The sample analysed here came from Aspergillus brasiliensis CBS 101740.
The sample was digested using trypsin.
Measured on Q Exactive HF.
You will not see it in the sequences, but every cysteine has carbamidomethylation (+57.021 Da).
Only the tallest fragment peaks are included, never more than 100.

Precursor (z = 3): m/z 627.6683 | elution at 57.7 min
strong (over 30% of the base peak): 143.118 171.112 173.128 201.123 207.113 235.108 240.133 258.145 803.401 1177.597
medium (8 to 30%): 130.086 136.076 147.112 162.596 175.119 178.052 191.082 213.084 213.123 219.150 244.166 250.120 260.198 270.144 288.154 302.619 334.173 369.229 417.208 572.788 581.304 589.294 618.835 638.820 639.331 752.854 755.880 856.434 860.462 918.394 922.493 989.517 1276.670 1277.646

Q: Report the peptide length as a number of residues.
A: 17 residues long.

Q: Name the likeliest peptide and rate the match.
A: GLSISFVSTEEDEKVLK
Conf.: almost certain, 99%
Other possibilities: none found

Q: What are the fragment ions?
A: a2 (143.118) | y10 (1177.597) | int(LS-28) (173.128) | int(SF) (235.108) | b2 (171.112) | int(SF-28) (207.113) | int(LS) (201.123) | b3 (258.145) | b3-18 (240.133) | y1 (147.112) | y2 (260.198) | y10^2+ (589.294) | y11 (1276.670) | int(SIS) (288.154) | y7 (860.462) | y8 (989.517) | y13^2+ (755.880) | int(SIS-18) (270.144) | int(SFV) (334.173) | y1-17 (130.086) | b14-18^2+ (752.854)

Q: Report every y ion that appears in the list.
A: y1, y2, y7, y8, y10, y11 and y13.

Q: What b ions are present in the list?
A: b2 and b3.